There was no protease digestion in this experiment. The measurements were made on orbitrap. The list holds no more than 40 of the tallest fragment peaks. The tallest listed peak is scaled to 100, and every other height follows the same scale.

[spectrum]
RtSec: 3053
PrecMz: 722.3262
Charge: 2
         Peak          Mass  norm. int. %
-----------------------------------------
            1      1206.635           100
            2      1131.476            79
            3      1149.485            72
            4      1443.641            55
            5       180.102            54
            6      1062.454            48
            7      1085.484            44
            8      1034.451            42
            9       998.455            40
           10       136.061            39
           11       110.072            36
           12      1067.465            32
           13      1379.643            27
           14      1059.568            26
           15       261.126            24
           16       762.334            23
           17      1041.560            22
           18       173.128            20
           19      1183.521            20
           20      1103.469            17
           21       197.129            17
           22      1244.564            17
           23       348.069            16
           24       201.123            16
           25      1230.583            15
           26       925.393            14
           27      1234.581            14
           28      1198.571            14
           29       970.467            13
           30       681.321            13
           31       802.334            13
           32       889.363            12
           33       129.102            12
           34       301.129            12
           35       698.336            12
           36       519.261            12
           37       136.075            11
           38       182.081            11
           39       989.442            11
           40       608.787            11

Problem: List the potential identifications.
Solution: LM(+15.99)EKEDYHSLY (prob. 0.99)

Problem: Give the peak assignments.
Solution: b9-H2O 1131.476 | b9 1149.485 | parent 1443.641 | b8 1062.454 | b9-CH4SO 1085.484 | b8-CH4SO 998.455 | imm. H 110.072 | b2 261.126 | b6 762.334 | y9 1183.521 | b2-CH4SO 197.129 | b10-H2O 1244.564 | b7 925.393 | b10-CH4SO 1198.571 | b6-CH4SO 698.336 | imm. Y 136.075 | y1 182.081

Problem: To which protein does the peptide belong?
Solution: Tyrosinase (TYR, P14679), residues 515 to 525.

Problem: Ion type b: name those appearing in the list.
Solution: b2, b6, b7, b8 and b9.